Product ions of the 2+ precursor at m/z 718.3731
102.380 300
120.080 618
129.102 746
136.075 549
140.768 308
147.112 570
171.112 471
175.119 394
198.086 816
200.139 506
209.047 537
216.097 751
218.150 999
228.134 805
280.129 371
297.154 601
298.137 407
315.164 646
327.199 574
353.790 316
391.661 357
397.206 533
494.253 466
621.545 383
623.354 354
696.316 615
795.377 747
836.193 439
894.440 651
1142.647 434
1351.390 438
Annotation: 147.112 is y_1 +K, 218.150 is y_2 +A, 494.253 is y_4 +FE, 696.316 is y_6 +SD, 795.377 is y_7 +V, 894.440 is y_8 +V, 216.097 is b_2 +QS, 315.164 is b_3 +V, 129.102 is y_1-H2O, 200.139 is y_2-H2O, 198.086 is b_2-H2O, 297.154 is b_3-H2O, 298.137 is b_3-NH3, 397.206 is b_4-NH3, 623.354 is b_6-H2O, 228.134 is VQ internal, 327.199 is VVQ internal, 120.080 is Imm-F
Peptide: QSVVQVVSDFEAK
P(correct): 99%
Error: -2.7 ppm
Matched intensity: 68%
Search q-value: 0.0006
Protein match: Putative Transcriptional regulator, Crp/Fnr family (NITMOv2_3277, A0A0K2GFD1)
Position in protein: 190-202
Protein's organism: Nitrospira moscoviensis
Neutral mass: 1434.732 Da
Order taken from the database: Q1-S2, V4-Q5, S8-D9, F10-E11

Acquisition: Species: Nitrospira moscoviensis. Peptides were produced with trypsin as the protease. Data acquired on Q Exactive.